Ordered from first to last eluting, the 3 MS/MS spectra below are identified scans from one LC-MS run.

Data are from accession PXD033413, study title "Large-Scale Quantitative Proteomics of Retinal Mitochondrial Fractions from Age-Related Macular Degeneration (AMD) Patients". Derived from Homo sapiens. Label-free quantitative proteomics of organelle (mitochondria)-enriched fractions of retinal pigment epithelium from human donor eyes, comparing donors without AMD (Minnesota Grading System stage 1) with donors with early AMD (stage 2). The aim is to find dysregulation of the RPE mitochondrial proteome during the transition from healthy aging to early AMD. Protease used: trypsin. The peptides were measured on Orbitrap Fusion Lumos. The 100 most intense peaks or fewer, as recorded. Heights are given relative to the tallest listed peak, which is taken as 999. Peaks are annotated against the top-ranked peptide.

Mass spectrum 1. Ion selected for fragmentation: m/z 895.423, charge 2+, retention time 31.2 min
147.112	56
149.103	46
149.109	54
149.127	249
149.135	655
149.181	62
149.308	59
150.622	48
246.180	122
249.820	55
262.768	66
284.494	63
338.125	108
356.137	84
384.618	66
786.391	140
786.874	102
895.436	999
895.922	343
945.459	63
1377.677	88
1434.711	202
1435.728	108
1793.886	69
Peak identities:
147.112: y1 +K
246.180: y2 +V
1377.677: y12
1434.711: y13 +G
786.391: y14 2+ +H
356.137: b3 +MSH
338.125: b3-H2O
Best match: MSHGGPFTEEKVEDVK (prob. 90%)
Mods: none
Calculated monoisotopic mass: 1788.8352 Da
Share of listed intensity explained: 20%

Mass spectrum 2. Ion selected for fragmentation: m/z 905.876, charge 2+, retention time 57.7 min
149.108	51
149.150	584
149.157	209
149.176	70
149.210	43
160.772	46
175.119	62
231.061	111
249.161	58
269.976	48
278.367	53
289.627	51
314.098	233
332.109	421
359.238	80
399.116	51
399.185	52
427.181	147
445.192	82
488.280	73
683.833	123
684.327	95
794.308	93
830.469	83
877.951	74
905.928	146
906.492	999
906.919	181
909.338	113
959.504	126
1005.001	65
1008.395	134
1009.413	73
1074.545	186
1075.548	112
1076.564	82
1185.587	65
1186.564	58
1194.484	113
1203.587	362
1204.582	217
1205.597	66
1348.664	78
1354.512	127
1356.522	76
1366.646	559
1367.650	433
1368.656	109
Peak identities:
175.119: y1 +R
794.308: y7
909.338: y8 +D
1008.395: y9 +V
1194.484: y10 +W
1354.512: y11 +C[Carbamidomethyl]
Best match: GQGTIC[Carbamidomethyl]WVDC[Carbamidomethyl]GDAESR (prob. 90%)
Mods: carbamidomethylation on C6 and carbamidomethylation on C10
Calculated monoisotopic mass: 1809.7410 Da
Share of listed intensity explained: 9%
Likely also present: DDTIYEDEDVKEAIR, charge 2, m/z 905.92; its peaks: b2 231.061, b3 332.109, y3 359.238, b4 445.192, y4 488.280, y7 830.469, y9 1074.545, y10 1203.587, y11 1366.646

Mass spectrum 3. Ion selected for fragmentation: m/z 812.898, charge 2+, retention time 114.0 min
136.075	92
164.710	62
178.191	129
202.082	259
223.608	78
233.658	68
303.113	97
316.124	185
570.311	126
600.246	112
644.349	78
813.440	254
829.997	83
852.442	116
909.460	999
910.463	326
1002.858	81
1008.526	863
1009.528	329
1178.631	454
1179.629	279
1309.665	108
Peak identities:
852.442: y7
909.460: y8 +G
1008.526: y9 +V
1178.631: y11 +GI
1309.665: y12 +M
202.082: b2 +SN
316.124: b3 +N
600.246: b6-NH3
303.113: internal NMG
910.463: y8 M+1
1009.528: y9 M+1
1179.629: y11 M+1
Best match: SNNMGIVGGFTQMIR (prob. 90%)
Mods: none
Calculated monoisotopic mass: 1623.7861 Da
Share of listed intensity explained: 80%